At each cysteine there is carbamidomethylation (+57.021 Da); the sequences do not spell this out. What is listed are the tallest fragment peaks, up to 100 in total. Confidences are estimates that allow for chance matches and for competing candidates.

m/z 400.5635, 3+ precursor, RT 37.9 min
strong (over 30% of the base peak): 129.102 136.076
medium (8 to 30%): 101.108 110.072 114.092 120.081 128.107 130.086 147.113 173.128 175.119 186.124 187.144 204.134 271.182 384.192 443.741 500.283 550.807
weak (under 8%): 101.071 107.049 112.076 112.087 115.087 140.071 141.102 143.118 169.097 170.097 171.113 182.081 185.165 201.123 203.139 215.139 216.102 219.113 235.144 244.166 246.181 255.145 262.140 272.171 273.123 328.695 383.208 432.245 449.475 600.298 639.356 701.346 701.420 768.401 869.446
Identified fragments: 112.087 -> imm. R-17, 173.128 -> a2, 175.119 -> y1, 201.123 -> b2, 255.145 -> y2-17, 271.182 -> y4^2, 272.171 -> y2, 328.695 -> y5^2, 443.741 -> y7^2, 500.283 -> y8^2, 550.807 -> y9^2, 639.356 -> y5-17, 768.401 -> y6-17, 869.446 -> y7-17
Rank 1: VTLTEDRLPR
Conf.: very high
Bonds covered: 7 of 9 | Neutral mass: 1198.669 Da | Order not shown by the fragments: T4-E5, R7-L8

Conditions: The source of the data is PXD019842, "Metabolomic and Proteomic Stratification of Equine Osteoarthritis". organism=Equus caballus. Digestion enzyme: trypsin. The measurements were made on Q Exactive.